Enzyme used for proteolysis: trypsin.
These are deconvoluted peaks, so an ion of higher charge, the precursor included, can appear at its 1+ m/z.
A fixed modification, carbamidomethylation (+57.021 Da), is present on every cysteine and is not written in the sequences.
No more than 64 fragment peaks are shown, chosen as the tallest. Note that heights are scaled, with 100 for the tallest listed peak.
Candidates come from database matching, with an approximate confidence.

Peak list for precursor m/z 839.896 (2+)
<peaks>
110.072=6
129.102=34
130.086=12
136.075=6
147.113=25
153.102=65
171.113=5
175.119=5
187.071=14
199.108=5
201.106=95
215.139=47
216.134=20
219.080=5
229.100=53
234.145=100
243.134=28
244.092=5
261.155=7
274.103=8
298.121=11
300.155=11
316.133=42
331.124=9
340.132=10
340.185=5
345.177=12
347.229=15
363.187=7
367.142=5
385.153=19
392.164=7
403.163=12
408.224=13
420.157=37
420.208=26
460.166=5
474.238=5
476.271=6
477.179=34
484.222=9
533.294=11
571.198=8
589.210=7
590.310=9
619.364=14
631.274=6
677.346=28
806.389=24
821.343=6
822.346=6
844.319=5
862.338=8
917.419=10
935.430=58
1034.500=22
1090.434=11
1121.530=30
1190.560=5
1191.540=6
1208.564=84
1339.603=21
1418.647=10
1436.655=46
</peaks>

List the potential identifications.
  LEPMSSVEESNEISK - 99%

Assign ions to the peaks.
129.102 = y1-H2O; 130.086 = y1-NH3; 147.113 = y1; 201.106 = int. PM-CO; 215.139 = a2; 216.134 = y2-H2O; 219.080 = int. MS; 229.100 = int. PM; 234.145 = y2; 243.134 = b2; 244.092 = int. NE; 298.121 = int. PMS-H2O; 316.133 = int. PMS; 331.124 = int. ESN; 340.185 = b3; 347.229 = y3; 403.163 = int. PMSS; 460.166 = int. EESN; 476.271 = y4; 590.310 = y5; 631.274 = int. PMSSVE; 677.346 = y6; 806.389 = y7; 917.419 = y8-H2O; 935.430 = y8; 1034.500 = y9; 1121.530 = y10; 1190.560 = y11-H2O; 1191.540 = y11-NH3; 1208.564 = y11; 1339.603 = y12; 1418.647 = y13-H2O; 1436.655 = y13